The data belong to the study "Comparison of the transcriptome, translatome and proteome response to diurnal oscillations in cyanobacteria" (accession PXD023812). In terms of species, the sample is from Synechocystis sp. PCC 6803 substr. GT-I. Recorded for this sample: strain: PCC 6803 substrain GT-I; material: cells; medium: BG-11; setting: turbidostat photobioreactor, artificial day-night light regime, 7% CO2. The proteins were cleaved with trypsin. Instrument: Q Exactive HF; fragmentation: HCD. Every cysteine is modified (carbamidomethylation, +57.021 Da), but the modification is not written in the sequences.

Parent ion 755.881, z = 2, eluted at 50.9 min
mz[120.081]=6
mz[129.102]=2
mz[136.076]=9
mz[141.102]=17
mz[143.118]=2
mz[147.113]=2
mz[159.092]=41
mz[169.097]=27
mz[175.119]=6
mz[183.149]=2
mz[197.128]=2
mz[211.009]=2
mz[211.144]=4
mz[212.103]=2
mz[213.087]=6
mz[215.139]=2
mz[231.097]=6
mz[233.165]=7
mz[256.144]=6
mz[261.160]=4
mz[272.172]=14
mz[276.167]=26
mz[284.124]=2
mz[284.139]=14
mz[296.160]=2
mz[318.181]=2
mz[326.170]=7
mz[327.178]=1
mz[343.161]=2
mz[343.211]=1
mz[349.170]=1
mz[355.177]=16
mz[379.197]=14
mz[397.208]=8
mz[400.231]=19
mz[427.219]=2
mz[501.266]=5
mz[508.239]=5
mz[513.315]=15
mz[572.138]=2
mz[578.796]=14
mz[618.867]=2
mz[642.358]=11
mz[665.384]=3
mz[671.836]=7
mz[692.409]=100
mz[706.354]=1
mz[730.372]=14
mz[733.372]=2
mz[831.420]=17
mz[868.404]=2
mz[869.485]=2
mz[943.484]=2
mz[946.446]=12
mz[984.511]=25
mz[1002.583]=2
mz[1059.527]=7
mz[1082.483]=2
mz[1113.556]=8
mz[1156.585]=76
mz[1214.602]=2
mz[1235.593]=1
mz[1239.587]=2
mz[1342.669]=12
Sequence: APWPLDTPIEDTR - almost certain
Modified residues: none
Calculated monoisotopic mass: 1509.7464 Da
Matched intensity: 52%
Bond coverage: 8 of 12
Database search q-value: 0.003
Organism: Synechocystis sp.
Peak identities:
  175.119 y1
  276.167 y2
  730.372 y6
  831.420 y7
  946.446 y8
  1059.527 y9
  1156.585 y10
  578.796 y10++
  1342.669 y11
  671.836 y11++
  169.097 b2
  355.177 b3
  1235.593 b11
  141.102 a2
  327.178 a3
  183.149 internal PL-CO
  211.144 internal PL
  256.144 internal PW-CO
  284.139 internal PW
  326.170 internal PLD
  427.219 internal PLDT
  159.092 imm W